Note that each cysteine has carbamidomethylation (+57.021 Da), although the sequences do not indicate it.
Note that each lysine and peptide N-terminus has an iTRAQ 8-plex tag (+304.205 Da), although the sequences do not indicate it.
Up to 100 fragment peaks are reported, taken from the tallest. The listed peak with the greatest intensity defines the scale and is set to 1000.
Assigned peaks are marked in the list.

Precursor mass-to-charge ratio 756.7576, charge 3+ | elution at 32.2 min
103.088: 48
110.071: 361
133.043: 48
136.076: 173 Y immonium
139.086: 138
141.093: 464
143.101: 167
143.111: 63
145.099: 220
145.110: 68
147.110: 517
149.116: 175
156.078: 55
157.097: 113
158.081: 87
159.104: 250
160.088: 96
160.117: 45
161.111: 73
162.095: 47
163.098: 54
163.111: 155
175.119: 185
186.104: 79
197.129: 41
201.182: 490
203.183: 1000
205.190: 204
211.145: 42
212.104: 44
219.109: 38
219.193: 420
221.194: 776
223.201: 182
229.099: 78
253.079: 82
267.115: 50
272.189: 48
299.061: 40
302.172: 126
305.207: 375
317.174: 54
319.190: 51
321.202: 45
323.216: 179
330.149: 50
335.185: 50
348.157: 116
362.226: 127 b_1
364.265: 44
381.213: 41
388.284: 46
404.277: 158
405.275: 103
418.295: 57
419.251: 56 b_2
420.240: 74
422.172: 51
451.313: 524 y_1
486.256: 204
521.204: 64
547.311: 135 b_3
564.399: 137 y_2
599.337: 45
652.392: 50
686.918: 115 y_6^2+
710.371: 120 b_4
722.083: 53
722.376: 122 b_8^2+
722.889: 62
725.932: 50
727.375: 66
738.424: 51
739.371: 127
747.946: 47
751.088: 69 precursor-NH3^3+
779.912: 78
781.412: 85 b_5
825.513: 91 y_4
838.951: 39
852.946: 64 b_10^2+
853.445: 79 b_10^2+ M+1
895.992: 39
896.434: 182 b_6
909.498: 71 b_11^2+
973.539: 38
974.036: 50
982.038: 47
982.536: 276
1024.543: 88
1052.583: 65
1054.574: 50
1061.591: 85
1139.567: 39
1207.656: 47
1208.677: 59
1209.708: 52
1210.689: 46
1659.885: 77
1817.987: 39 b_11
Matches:
* GGQYADKDNFLK | 99%
Modified residues: only the fixed ones | Theoretical neutral mass: 2267.2678 Da | Precursor mass error: -7.4 ppm | Matched intensity: 17% | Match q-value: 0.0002

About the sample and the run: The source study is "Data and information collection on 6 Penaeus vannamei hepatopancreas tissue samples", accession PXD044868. The sample originates from Penaeus vannamei. The sample: material: hepatopancreas; treatment: white spot syndrome virus infection; time: 12 h post infection. Peptides were generated by digestion with trypsin. Spectra from Q Exactive HF.